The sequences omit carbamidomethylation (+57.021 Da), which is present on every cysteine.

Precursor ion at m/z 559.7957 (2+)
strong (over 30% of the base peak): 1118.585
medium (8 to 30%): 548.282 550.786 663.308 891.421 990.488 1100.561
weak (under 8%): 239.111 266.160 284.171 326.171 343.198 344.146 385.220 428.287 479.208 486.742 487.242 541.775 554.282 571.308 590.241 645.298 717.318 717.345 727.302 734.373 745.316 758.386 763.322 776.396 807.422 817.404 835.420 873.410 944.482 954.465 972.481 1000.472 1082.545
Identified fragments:
* 284.171 = y2 +HK
* 385.220 = y3 +T
* 548.282 = y4 +Y
* 663.308 = y5 +D
* 776.396 = y6 +I
* 891.421 = y7 +D
* 990.488 = y8 +V
* 343.198 = b3 +KVD
* 571.308 = b5 +ID
* 734.373 = b6 +Y
* 835.420 = b7 +T
* 972.481 = b8 +H
* 486.742 = b8²⁺
* 266.160 = y2-H2O
* 645.298 = y5-H2O
* 758.386 = y6-H2O
* 873.410 = y7-H2O
* 326.171 = b3-NH3
* 554.282 = b5-NH3
* 717.345 = b6-NH3
* 817.404 = b7-H2O
* 954.465 = b8-H2O
* 807.422 = a7
* 944.482 = a8
* 550.786 = p-H2O²⁺
* 1118.585 = p
* 344.146 = internal DID
Proposed peptide: KVDIDYTHK - very strong, 99%
Monoisotopic mass: 1117.5768 Da
Mass error: +0.1 ppm
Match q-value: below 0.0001
Observed mass: 1117.577 Da
Stretches of unproven order: none

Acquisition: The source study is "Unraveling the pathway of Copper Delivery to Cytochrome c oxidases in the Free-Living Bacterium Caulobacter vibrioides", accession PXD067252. The biological material was derived from Caulobacter vibrioides NA1000. Conditions of this sample: strain: NA1000; material: whole cells. The protein sample was treated with trypsin for digestion. The mass spectrometer was timsTOF Pro.